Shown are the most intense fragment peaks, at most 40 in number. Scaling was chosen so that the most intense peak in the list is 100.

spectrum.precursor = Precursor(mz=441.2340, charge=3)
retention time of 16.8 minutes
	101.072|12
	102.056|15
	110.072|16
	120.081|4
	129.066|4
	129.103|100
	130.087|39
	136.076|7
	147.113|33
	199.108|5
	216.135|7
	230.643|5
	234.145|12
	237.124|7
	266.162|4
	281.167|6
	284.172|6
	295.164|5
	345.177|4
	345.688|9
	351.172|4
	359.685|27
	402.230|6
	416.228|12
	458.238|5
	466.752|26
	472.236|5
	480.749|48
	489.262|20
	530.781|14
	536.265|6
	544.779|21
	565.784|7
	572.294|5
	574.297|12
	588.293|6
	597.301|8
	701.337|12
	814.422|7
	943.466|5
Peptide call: RFREELEQSK
Probability: 99%
Calculated mass: 1320.6786 Da; Intensity explained: 74%; From protein: Nuclear mitotic apparatus protein 1 (Numa1, E9Q7G0); Residues: 1376-1385; Taxon: Mus musculus; Measured neutral mass: 1320.680 Da; Order taken from the database: R1-R3
Assigned peaks:
	101.072|12 "Q immonium"
	102.056|15 "E immonium"
	110.072|16 "unknown"
	120.081|4 "F immonium"
	129.066|4 "unknown"
	129.103|100 "y_1-H2O"
	130.087|39 "y_1-NH3"
	136.076|7 "unknown"
	147.113|33 "y_1"
	199.108|5 "unknown"
	216.135|7 "y_2-H2O"
	230.643|5 "b_3^2"
	234.145|12 "y_2"
	237.124|7 "y_4-H2O^2"
	266.162|4 "unknown"
	281.167|6 "unknown"
	284.172|6 "unknown"
	295.164|5 "b_4^2"
	345.177|4 "y_3-NH3"
	345.688|9 "unknown"
	351.172|4 "b_5-NH3^2"
	359.685|27 "b_5^2"
	402.230|6 "unknown"
	416.228|12 "b_6^2"
	458.238|5 "unknown"
	466.752|26 "unknown"
	472.236|5 "b_7-NH3^2"
	480.749|48 "b_7^2"
	489.262|20 "unknown"
	530.781|14 "unknown"
	536.265|6 "b_8-NH3^2"
	544.779|21 "b_8^2"
	565.784|7 "unknown"
	572.294|5 "b_4-NH3"
	574.297|12 "y_9-H2O^2"
	588.293|6 "b_9^2"
	597.301|8 "unknown"
	701.337|12 "b_5-NH3"
	814.422|7 "b_6-NH3"
	943.466|5 "b_7-NH3"

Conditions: Source species: Mus musculus. Experimental condition: fraction: SAX fraction pH 11. The sample was digested using trypsin. Acquired with HCD fragmentation.